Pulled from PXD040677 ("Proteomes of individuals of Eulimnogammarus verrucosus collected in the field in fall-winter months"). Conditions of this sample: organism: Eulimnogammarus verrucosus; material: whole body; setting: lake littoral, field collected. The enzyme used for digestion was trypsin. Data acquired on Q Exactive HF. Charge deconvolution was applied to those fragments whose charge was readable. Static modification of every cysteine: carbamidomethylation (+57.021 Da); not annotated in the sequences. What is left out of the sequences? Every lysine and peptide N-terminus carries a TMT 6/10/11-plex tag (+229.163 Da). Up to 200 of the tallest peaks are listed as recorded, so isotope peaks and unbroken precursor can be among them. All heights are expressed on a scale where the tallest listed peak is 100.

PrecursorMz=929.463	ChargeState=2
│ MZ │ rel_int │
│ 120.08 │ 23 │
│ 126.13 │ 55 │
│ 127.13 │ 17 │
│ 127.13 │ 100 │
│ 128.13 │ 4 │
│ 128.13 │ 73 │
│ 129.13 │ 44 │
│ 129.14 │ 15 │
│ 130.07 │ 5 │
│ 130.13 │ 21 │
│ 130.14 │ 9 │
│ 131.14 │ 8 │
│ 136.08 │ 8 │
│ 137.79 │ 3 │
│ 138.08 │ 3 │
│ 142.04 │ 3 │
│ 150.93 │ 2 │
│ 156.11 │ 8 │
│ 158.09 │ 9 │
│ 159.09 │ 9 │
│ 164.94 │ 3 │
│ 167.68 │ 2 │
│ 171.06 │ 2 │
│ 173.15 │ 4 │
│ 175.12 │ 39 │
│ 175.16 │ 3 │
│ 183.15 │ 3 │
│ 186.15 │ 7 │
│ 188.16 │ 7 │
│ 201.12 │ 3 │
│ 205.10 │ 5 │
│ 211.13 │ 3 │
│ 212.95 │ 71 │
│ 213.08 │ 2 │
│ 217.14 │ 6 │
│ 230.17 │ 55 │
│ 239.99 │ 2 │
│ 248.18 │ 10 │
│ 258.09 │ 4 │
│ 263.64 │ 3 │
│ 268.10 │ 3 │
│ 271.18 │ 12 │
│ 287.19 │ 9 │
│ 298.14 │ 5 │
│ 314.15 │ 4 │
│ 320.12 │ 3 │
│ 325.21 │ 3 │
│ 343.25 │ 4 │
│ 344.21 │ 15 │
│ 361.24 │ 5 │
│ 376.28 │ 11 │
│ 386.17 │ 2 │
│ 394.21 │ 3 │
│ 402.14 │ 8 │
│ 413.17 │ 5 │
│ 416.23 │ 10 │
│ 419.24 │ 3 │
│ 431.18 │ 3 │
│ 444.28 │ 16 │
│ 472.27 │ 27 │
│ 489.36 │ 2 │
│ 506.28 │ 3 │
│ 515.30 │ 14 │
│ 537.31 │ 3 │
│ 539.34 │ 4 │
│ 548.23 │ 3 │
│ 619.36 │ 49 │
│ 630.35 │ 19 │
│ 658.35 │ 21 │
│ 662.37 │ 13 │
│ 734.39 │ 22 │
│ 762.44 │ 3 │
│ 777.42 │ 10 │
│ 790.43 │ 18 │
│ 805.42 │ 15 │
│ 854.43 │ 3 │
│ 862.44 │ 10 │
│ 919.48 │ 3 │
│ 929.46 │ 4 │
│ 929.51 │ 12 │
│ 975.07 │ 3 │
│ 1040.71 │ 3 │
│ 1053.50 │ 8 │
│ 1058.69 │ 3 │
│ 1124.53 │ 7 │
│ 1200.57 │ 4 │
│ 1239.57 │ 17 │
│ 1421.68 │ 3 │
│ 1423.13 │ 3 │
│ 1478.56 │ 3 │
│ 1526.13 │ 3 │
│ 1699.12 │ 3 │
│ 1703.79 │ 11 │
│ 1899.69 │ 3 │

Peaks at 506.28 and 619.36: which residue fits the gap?
Difference 113.08, in line with leucine or isoleucine (L/I) (residue mass 113.08).

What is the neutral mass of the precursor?
In daltons, 1856.911, from (m/z − 1.00728) × 2.

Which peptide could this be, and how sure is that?
GGQWFGFDDISMIR
Estimated confidence: 0.99

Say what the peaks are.
y1+	175.12
y3+	419.24
y4+	506.28
y5+	619.36
y6+	734.39
y9+	1053.50
y10+	1200.57
b1+	287.19
b2+	344.21
b3+	472.27
b4+	658.35
b5+	805.42
b6+	862.44
b8+	1124.53
b9+	1239.57
y1-NH3+	158.09
y2-NH3+	271.18
b11-H2O+	1421.68
a3+	444.28
a4+	630.35
a5+	777.42
precursor++	929.46
int IS	201.12
int FG	205.10
int GFD	320.12
int DDIS	431.18
immonium F	120.08
immonium W	159.09
whole tag	230.17
reporter	126.13
reporter	127.13
reporter	127.13
reporter	128.13
reporter	128.13
reporter	129.13
reporter	129.14
reporter	130.13
reporter	130.14
reporter	131.14

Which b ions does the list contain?
b1, b2, b3, b4, b5, b6, b8 and b9.

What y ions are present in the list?
y1, y3, y4, y5, y6, y9 and y10.

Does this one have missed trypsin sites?
No, none.